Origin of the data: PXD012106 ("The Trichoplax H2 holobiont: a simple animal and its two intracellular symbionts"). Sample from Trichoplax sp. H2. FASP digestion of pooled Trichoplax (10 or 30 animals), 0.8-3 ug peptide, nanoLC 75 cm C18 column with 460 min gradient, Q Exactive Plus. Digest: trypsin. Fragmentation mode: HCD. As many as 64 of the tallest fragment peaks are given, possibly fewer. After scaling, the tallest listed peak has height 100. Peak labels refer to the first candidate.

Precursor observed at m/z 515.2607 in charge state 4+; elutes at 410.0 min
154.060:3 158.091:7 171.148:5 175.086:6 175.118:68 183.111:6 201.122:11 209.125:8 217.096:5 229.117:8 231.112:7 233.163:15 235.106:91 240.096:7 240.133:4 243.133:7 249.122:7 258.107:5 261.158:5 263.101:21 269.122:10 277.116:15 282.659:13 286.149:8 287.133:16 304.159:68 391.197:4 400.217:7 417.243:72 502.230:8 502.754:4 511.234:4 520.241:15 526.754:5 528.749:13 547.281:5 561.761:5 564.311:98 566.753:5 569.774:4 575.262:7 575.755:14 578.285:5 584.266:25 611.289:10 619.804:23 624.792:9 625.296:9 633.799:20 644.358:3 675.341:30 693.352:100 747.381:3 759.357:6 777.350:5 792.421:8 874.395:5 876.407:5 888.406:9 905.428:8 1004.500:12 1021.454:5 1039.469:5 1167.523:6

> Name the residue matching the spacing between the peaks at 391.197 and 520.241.
A gap of 129.044 fits glutamate (E), residue mass 129.043.

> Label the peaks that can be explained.
693.352  y5+
564.311  y4+
235.106  a2+
417.243  y3+
304.159  y2+
175.118  y1+
675.341  y5-H2O+
584.266  b9++
263.101  b2+
633.799  b10++
287.133  y2-NH3+
277.116  int(FE)
520.241  b4+
233.163  int(FI-CO)
575.755  b9-NH3++
282.659  y4++
201.122  int(VE-CO)
625.296  b10-H2O++ isotope
624.792  b10-H2O++
792.421  y6+
229.117  int(VE)
286.149  y2-H2O+
209.125  y3++
502.230  b4-H2O+
575.262  b9-H2O++
240.096  int(EQ-H2O)
249.122  int(FE-CO)
243.133  int(IE)
158.091  y1-NH3+
400.217  y3-NH3+
1167.523  b9+
261.158  int(FI)
547.281  y4-NH3+
258.107  int(EQ)
1021.454  b8-H2O+
1039.469  b8+
511.234  b8-H2O++
391.197  b3+

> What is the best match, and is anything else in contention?
DFKEKDFEQVVEFIER
Confidence in the match: near certain, 99%
Competing matches: none

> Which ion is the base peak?
The peak at m/z 693.352 is y5+: the last 5 residues (EFIER), charge 1+.

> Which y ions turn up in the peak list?
y1, y2, y3, y4, y5 and y6.

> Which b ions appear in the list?
b2, b3, b4, b8, b9 and b10.

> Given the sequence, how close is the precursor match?
Compared with the calculated m/z (515.2599), the error amounts to +1.5 ppm.